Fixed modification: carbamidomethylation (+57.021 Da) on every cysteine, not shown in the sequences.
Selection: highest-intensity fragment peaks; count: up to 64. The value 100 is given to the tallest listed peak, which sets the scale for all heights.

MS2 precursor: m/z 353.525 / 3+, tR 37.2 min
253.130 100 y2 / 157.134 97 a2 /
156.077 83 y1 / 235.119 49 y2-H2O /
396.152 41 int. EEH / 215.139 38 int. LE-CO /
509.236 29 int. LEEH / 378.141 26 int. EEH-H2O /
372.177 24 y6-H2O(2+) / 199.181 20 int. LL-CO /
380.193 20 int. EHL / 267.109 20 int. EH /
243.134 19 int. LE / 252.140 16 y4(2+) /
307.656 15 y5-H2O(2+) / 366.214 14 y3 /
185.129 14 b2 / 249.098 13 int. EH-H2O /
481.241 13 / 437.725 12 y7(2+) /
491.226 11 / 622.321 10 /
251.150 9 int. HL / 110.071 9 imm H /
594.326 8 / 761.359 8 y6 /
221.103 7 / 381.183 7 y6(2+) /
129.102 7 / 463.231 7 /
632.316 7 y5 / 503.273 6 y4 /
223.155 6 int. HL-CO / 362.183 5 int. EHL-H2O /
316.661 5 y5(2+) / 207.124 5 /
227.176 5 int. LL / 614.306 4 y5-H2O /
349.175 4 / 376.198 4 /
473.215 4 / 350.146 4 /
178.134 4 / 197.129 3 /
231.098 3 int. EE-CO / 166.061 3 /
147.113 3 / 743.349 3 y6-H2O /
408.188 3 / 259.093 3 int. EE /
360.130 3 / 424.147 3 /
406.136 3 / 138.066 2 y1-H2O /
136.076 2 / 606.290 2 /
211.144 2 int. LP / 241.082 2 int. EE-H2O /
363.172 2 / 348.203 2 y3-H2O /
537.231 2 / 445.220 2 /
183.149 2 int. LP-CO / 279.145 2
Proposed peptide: ALLEEHLPH, probability 99%
Intensity explained: 86%; Backbone bonds with an ion: 7 of 8; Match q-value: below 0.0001; Source protein: Curved DNA-binding protein CbpA (cbpA, A0AA86AMX5); Location: 287-295; Precursor neutral mass: 1057.553 Da

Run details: Species in the dataset: Sulfurospirillum multivorans and Sulfurospirillum cavolei NBRC 109482. Proteomics of Sulfurospirillum multivorans and Sulfurospirillum cavolei to study fermentative hydrogen production. Cells were grown on pyruvate alone (fermentation) or pyruvate with fumarate as electron acceptor (respiration), and their proteomes were compared to identify the hydrogenase and enzymes involved in fermentation. Experimental condition: material: cells; extract: crude extract, short SDS gel cleanup. Proteolysis: trypsin. Fragmentation: HCD; instrument: Orbitrap Fusion.